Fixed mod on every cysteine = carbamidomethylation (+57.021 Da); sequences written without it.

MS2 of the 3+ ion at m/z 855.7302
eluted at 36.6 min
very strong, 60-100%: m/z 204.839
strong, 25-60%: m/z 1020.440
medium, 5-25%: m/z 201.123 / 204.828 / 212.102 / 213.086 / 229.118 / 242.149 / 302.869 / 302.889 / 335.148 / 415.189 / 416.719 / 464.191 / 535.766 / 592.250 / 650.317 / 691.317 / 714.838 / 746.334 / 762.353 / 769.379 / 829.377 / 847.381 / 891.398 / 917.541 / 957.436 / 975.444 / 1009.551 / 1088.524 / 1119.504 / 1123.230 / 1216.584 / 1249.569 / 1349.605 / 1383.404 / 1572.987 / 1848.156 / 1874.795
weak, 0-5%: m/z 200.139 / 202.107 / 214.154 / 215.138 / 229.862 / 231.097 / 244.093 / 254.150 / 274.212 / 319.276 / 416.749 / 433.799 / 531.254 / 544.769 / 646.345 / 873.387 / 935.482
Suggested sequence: (+42.01)-KMESDLTQLQTEVEEAVQECR
Probability: 0.75
Peak identities: [(201.123, "int. DL-CO"), (213.086, "int. TE-H2O"), (214.154, "int. QL-CO"), (215.138, "int. LT"), (229.118, "int. DL"), (231.097, "int. TE"), (242.149, "int. QL"), (335.148, "y2"), (415.189, "b7-H2O^2"), (464.191, "y3"), (535.766, "b9-H2O^2"), (544.769, "b9^2"), (592.250, "y4"), (650.317, "b11-H2O^2"), (691.317, "y5"), (714.838, "b12-H2O^2"), (746.334, "b6"), (762.353, "y6"), (829.377, "b7-H2O"), (847.381, "b7"), (873.387, "y7-H2O"), (891.398, "y7"), (957.436, "b8-H2O"), (975.444, "b8"), (1020.440, "y8"), (1088.524, "b9"), (1119.504, "y9"), (1216.584, "b10"), (1349.605, "y11")]

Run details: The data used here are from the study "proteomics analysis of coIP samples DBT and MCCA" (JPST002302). The sample comes from Mus musculus. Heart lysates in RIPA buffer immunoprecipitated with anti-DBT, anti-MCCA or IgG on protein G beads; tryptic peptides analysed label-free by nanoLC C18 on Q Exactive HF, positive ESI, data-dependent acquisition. Proteolytic enzyme: trypsin. The technique used to fragment the peptides was HCD.